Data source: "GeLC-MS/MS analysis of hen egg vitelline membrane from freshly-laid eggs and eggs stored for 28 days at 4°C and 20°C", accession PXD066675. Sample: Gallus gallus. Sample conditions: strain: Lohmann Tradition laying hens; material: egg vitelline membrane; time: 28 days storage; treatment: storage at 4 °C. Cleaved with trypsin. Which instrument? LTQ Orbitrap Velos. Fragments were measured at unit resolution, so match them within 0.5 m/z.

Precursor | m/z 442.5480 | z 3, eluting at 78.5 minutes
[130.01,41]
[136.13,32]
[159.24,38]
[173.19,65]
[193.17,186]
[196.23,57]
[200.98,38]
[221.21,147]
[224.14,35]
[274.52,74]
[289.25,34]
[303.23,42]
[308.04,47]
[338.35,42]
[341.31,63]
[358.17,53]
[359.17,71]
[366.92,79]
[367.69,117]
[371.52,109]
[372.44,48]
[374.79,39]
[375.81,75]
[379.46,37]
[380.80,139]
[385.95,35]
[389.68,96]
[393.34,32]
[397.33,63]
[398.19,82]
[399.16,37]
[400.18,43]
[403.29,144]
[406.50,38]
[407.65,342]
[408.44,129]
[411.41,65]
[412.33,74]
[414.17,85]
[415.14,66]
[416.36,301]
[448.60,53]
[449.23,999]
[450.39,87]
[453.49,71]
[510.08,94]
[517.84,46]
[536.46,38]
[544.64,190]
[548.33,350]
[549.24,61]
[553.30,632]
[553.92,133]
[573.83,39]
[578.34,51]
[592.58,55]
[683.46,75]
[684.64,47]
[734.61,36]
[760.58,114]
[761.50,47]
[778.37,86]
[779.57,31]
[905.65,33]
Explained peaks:
* 289.25 = y3 +AAK
* 449.23 = y4 +C(cam)
* 548.33 = y5 +V
* 367.69 = y6++ +W
* 453.49 = y8++ +GN
* 510.08 = y9++ +L
* 553.30 = y10++ +S
* 221.21 = b2 +GY
* 308.04 = b3 +S
* 778.37 = b7
* 389.68 = b7++
* 403.29 = b4-H2O
* 380.80 = b7-H2O++
* 193.17 = a2
* 136.13 = immonium Y
* 159.24 = immonium W
* 450.39 = y4 M+1
* 549.24 = y5 M+1
* 779.57 = b7 M+1
First choice: GYSLGNWVC(cam)AAK
How sure: confident
Modified residues: carbamidomethylation on C9
Elemental formula: C59H88N16O17S
Bond coverage: 7 of 11
Source protein: Lysozyme C (LYZ, P00698)
Protein's organism: Gallus gallus